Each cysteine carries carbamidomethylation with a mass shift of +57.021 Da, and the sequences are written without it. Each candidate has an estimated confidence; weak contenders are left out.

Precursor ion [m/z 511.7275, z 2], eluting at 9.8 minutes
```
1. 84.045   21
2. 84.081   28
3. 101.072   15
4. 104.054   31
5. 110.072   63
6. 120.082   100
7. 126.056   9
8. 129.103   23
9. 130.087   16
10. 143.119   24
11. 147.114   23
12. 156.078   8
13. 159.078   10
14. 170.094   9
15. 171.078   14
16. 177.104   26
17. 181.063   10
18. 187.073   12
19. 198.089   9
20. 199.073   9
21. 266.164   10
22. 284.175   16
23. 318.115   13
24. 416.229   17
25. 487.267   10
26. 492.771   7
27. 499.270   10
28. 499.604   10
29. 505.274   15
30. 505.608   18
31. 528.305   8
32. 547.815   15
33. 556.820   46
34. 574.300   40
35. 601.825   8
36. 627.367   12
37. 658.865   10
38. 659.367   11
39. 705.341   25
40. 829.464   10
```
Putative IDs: {"DAMMSAPGSR": "99%"}
Modifications: none
Theoretical neutral mass: 1021.4321 Da
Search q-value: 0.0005
Protein match: ATP-dependent RNA helicase DED1 (DED1, P06634)
Stretches of unproven order: D1-A2, P7-R10
Fragment matches: 574.300 y6 | 104.054 imm(M) | 705.341 y7 | 416.229 y4 | 318.115 b3 | 187.073 b2 | 487.267 y5 | 159.078 a2

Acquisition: Sample organism: Saccharomyces cerevisiae. Sample conditions: method: nano C18 LC, Orbitrap Fusion DDA, label-free. Digested with trypsin. Dissociation method: HCD.